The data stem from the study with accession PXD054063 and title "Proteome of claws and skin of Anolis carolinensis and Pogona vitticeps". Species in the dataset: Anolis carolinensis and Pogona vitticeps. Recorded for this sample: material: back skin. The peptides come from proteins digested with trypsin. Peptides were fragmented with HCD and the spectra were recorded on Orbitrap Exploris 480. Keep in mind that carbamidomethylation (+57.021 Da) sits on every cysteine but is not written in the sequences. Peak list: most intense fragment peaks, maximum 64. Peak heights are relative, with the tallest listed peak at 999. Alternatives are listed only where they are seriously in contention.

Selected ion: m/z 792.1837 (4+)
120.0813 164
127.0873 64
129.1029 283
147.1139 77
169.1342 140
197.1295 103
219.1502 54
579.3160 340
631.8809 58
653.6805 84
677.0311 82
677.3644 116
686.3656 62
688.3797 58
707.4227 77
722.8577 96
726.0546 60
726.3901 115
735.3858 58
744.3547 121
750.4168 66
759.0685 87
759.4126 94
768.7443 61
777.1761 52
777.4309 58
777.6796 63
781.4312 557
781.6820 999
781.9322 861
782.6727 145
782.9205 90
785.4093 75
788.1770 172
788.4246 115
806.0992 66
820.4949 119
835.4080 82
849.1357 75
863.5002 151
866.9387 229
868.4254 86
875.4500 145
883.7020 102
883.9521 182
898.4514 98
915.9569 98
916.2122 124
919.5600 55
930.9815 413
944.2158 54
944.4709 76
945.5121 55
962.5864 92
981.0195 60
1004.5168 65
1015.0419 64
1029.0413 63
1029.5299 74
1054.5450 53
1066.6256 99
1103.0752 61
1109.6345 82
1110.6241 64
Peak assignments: {"Imm-F": 120.08, "b(2)-NH3++": 127.09, "y(1)-H2O": 129.10, "y(1)": 147.11, "y(5)": 579.32, "b(17)+++": 686.37, "b(18)+++": 735.39, "b(6)": 744.35, "y(6)": 750.42, "b(13)++": 785.41, "b(20)+++": 806.10, "y(7)": 863.50, "b(14)++": 866.94, "b(15)++": 930.98, "b(17)++": 1029.04, "y(9)": 1109.63}
ID: RLEETDEGQLERLYKPVFVLK[+43.0058]PTSFK
Probability: 0.40
Measured neutral mass: 3164.706 Da